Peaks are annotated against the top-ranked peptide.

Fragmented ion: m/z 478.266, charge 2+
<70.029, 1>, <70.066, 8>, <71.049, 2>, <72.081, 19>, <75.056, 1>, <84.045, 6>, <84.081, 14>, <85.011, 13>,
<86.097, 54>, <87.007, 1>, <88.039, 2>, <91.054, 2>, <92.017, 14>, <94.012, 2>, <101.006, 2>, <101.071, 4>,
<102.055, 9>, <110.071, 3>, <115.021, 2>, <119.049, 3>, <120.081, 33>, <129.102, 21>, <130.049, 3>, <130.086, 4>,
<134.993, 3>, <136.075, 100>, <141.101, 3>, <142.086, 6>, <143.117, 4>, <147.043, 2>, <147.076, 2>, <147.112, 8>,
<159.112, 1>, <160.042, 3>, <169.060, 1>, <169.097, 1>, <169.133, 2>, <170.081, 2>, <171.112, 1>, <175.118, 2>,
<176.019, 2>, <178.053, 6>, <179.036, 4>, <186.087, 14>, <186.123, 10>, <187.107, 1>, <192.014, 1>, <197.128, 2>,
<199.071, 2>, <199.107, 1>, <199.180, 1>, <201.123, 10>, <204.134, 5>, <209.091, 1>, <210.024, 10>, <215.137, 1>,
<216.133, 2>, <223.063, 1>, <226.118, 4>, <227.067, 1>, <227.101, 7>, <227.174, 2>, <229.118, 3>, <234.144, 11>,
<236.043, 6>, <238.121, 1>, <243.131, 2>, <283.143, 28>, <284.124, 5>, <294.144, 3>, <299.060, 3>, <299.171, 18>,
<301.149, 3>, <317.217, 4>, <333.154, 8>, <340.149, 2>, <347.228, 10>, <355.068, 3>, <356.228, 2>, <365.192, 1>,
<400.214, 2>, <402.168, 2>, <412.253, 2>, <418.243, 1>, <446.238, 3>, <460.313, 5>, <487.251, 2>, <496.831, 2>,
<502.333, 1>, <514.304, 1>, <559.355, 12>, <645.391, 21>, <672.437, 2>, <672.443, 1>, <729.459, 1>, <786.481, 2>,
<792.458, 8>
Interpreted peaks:
y1 147.112
y2 234.144
y3 347.228
y4 460.313
y6 645.391
y7 792.458
y1-H2O 129.102
y1-NH3 130.086
y2-H2O 216.133
a2 283.143
int. GQ 186.087
int. LL-CO 199.180
int. LS 201.123
int. LL 227.174
int. GQL 299.171
int. FGQ 333.154
int. GQLL 412.253
int. FGQL 446.238
immonium Q-NH3 84.045
immonium K-NH3 84.081
immonium L/I 86.097
immonium Q 101.071
immonium F 120.081
immonium Y 136.075
Assignment: YFGQLLSK, probability 0.90
Mods: none; Molecular formula: C46H70N10O12; Explained intensity: 61%; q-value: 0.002; Protein's organism: Homo sapiens; Observed mass: 954.517 Da; Termini: one end was not made by the enzyme

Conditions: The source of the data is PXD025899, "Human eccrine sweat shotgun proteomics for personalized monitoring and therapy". Biological source: Homo sapiens. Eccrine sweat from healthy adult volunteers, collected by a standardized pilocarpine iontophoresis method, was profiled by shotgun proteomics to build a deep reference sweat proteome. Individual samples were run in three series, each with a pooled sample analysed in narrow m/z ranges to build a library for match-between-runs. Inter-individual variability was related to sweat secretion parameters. Recorded for this sample: material: eccrine sweat; clinical group: healthy. The protease here was trypsin. Instrument of acquisition: Q Exactive Plus. Fragment m/z values are singly charged equivalents where a charge could be assigned, and as recorded otherwise.